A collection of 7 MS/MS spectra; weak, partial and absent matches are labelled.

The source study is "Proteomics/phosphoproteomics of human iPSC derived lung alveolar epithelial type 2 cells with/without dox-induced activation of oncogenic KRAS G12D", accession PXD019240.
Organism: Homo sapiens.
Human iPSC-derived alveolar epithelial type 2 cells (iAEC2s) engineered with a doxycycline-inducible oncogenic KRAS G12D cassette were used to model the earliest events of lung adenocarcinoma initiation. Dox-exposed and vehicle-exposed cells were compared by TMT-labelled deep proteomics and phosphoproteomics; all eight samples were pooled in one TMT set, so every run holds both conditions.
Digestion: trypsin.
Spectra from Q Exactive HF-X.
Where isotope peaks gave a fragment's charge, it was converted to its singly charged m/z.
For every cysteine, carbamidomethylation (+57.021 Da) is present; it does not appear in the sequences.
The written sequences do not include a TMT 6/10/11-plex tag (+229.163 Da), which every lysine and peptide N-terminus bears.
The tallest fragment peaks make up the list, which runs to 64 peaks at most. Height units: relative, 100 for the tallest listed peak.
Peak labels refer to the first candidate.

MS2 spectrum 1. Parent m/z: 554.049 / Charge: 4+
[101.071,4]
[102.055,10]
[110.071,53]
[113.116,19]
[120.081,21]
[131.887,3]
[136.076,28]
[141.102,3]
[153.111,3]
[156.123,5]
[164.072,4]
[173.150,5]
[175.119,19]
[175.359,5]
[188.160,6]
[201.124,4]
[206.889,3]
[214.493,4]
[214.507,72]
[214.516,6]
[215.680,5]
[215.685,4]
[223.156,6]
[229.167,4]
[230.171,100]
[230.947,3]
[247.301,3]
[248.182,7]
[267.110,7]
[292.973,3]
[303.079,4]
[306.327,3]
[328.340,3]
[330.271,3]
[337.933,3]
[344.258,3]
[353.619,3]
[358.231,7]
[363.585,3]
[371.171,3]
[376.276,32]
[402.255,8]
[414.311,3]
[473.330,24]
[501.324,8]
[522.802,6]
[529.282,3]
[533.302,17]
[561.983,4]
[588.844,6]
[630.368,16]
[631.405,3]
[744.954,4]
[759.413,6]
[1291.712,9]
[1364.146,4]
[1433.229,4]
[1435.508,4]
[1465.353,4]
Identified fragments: nothing assigned
Top hit: unknown

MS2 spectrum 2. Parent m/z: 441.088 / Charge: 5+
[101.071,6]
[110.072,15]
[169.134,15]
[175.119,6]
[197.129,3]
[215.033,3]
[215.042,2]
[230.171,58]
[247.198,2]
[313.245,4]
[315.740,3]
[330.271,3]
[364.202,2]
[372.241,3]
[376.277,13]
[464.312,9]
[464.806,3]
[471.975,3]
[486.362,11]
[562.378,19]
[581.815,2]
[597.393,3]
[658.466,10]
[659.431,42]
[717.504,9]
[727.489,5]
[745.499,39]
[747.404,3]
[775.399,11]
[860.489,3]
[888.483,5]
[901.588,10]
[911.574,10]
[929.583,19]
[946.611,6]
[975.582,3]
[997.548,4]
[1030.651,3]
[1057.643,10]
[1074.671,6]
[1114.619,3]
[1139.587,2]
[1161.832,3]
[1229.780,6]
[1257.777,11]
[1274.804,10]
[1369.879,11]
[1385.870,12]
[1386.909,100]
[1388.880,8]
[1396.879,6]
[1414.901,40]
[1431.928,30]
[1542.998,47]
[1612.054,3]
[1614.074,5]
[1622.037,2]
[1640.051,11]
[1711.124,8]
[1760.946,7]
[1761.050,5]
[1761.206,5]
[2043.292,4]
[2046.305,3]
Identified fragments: nothing assigned
Top hit: no peptide assigned

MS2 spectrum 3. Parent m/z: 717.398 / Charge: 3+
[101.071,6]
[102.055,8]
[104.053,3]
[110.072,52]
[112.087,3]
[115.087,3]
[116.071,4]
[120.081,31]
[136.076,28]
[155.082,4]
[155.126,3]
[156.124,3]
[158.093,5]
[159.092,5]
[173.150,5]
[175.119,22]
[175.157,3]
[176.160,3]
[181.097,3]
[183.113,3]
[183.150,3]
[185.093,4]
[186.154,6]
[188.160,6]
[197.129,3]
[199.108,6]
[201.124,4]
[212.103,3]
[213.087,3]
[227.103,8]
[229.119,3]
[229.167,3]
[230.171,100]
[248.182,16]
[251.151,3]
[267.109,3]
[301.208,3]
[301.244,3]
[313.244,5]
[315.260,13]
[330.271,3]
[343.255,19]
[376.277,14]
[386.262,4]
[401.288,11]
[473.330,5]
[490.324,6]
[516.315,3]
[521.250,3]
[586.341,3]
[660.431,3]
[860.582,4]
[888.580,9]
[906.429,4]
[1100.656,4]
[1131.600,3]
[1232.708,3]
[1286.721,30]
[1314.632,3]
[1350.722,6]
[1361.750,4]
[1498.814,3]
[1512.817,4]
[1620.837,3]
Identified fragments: nothing assigned
Top hit: unidentified

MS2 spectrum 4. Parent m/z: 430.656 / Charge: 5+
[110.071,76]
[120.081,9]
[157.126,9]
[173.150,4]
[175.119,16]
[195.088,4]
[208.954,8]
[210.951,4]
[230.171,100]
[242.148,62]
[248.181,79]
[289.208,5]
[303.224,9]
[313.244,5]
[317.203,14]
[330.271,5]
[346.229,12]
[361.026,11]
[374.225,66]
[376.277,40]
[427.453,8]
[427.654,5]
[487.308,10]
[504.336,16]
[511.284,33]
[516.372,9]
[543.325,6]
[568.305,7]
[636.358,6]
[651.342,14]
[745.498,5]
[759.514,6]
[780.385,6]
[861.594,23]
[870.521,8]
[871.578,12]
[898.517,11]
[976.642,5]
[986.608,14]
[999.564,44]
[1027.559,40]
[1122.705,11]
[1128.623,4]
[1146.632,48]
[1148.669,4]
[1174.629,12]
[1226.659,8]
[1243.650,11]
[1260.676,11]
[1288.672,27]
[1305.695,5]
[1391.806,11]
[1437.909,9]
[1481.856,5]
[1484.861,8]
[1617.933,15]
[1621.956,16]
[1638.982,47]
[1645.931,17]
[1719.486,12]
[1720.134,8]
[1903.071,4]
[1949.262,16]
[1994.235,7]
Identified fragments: nothing assigned
Top hit: none found

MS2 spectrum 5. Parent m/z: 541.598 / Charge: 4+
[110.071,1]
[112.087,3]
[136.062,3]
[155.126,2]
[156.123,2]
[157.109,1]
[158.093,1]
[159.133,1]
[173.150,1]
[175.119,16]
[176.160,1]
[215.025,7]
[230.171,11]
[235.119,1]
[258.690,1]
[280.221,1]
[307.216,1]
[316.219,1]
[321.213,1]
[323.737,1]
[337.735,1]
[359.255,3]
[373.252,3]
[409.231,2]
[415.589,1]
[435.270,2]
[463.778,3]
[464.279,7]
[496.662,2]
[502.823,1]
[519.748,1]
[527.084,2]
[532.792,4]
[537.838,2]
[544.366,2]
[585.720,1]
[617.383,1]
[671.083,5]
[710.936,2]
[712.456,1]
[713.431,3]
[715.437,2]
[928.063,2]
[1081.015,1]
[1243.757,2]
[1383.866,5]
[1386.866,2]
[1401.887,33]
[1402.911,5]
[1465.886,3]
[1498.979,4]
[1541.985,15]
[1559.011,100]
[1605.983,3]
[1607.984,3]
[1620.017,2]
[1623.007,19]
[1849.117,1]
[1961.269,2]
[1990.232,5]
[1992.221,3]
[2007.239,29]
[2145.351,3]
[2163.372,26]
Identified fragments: nothing assigned
Top hit: none found

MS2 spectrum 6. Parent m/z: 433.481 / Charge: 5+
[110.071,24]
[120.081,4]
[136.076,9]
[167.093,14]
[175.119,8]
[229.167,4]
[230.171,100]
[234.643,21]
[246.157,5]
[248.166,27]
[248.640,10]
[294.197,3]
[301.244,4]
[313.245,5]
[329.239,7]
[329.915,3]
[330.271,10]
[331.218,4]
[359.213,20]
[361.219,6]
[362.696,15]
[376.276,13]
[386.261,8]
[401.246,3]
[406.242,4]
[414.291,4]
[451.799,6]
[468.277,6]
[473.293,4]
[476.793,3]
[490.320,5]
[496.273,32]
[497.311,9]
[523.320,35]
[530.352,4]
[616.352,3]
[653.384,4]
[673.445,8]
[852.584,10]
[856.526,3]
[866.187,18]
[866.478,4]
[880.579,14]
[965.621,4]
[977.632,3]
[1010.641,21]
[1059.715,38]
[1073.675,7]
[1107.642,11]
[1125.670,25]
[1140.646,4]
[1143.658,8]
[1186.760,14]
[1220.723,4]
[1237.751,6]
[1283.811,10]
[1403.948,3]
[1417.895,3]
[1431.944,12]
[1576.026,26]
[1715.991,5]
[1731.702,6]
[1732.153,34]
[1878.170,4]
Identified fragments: nothing assigned
Top hit: no peptide assigned

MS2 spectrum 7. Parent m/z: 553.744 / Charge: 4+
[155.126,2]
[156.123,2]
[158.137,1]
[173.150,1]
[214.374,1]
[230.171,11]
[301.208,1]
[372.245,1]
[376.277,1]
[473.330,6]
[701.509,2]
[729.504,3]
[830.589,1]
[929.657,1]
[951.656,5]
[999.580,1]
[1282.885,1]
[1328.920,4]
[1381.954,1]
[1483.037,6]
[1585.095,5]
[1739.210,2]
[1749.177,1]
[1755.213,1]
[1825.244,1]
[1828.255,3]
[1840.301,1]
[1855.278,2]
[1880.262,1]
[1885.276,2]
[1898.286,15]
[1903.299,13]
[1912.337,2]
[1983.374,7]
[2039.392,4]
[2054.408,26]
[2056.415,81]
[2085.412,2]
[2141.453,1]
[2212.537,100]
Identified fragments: nothing assigned
Top hit: unknown